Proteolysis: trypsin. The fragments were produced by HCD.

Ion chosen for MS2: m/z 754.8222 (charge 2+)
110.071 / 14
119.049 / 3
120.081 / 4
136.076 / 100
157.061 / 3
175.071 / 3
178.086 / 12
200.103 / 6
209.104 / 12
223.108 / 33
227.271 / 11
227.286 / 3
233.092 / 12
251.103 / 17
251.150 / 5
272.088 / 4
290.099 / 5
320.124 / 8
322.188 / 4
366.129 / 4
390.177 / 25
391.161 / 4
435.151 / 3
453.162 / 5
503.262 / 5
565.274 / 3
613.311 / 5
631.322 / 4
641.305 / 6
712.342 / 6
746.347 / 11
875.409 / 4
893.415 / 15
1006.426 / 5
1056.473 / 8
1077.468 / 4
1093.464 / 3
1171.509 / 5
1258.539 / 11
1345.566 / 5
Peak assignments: 110.071 = imm H; 120.081 = imm F; 136.076 = imm Y; 157.061 = int(SS-18); 175.071 = int(SS); 209.104 = int(HA); 223.108 = a2; 233.092 = b2-18; 251.103 = b2; 251.150 = int(LH); 272.088 = int(SSD-18); 290.099 = int(SSD); 320.124 = b3-18; 322.188 = int(LHA); 366.129 = int(SDY); 390.177 = y3; 391.161 = int(FDQ); 435.151 = b4-18; 453.162 = b4; 503.262 = y4; 631.322 = y5; 746.347 = y6; 875.409 = y7-18; 893.415 = y7; 1056.473 = y8; 1171.509 = y9; 1258.539 = y10; 1345.566 = y11
Peptide candidates:
- YSSDYFDQLHAY: confident
Modified residues: none
Error: +2.8 ppm
Share of listed intensity explained: 83%
Order not shown by the fragments: H10-Y12